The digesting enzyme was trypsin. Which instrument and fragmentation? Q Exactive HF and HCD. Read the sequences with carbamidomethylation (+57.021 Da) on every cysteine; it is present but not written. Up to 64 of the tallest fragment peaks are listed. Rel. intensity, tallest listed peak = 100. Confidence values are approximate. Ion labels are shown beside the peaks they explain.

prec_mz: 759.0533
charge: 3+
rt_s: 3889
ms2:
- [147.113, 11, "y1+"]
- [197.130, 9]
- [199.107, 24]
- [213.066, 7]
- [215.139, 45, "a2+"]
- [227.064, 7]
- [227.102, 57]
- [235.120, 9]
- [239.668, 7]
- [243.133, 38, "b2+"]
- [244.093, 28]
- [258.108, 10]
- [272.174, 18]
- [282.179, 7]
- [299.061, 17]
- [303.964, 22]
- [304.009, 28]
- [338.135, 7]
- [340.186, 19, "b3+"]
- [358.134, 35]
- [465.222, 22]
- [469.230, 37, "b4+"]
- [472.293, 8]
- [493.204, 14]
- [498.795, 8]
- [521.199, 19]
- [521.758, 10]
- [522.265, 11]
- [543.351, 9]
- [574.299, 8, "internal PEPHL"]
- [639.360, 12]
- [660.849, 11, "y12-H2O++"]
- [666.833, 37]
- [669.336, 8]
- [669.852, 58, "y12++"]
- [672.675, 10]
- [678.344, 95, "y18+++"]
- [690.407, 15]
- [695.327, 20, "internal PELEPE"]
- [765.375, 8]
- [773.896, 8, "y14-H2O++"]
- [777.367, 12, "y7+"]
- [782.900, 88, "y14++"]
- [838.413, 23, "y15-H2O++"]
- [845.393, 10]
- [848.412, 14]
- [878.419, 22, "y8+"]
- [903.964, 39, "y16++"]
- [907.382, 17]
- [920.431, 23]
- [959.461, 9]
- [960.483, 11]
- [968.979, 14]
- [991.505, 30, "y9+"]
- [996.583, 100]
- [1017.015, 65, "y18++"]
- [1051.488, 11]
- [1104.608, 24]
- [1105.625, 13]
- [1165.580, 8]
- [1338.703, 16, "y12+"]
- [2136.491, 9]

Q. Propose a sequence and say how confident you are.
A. LEPELEPEPHLLTNGETTQK 99%